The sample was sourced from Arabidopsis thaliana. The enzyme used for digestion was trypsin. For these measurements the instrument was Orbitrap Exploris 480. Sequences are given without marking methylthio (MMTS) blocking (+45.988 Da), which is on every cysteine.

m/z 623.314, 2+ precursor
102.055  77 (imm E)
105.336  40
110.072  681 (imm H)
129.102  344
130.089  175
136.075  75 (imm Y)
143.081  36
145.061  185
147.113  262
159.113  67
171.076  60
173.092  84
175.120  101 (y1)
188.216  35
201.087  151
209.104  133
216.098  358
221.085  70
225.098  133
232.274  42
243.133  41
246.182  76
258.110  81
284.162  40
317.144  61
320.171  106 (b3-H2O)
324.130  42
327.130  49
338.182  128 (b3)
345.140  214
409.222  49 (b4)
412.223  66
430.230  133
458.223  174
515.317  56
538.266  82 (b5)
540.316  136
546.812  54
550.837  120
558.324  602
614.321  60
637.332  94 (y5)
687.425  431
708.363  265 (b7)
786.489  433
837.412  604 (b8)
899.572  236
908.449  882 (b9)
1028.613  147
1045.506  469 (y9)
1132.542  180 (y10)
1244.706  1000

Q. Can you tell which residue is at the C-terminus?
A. Arginine, symbol R.

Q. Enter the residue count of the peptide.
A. Peptide length = 11 residues.

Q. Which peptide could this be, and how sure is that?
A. {"ISHAEAVEAYR": 0.99}